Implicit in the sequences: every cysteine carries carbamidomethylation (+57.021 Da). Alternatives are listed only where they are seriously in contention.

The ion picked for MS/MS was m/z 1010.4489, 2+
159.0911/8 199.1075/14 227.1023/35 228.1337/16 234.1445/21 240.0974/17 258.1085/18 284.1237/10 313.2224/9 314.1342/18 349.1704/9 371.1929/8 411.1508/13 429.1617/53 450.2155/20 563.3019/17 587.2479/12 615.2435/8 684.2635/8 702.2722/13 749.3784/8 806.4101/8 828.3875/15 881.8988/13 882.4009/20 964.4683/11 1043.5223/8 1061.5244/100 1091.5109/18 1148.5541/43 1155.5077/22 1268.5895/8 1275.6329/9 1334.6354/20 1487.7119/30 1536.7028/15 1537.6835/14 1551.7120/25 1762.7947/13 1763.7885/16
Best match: EQPESDWSPGTGWLTDSK (confident)
Modified residues: none
Molecular formula: C88H126N22O33
Theoretical neutral mass: 2018.8858 Da
Protein: FAD-binding FR-type domain-containing protein (PANT1444_LOCUS22166, A0A7S0I6K3)
Taxon: Phaeocystis antarctica
Neutral mass: 2018.883 Da
Order not fixed by the main ion series: E1-Q2, P3-E4, S5-D6, G10-T11, S17-K18
Annotation:
234.14,y2 +SK
349.17,y3 +D
450.22,y4 +T
563.30,y5 +L
749.38,y6 +W
806.41,y7 +G
964.47,y9 +GT
1061.52,y10 +P
1148.55,y11 +S
1334.64,y12 +W
1536.70,y14 +SD
1762.79,y16 +PE
881.90,y16(2+)
258.11,b2 +EQ
1043.52,y10-H2O
240.10,b2-H2O
199.11,internal-PE-CO
227.10,internal-PE
314.13,internal-PES
429.16,internal-PESD
615.24,internal-PESDW
702.27,internal-PESDWS
159.09,imm. W
882.40,y16(2+) isotope
1763.79,y16 isotope

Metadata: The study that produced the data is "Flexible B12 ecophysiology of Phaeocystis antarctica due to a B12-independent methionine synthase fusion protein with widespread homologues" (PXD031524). Taxonomy: Phaeocystis antarctica. Peptides were generated by digestion with trypsin. The mass spectrometer used for acquisition was Q Exactive.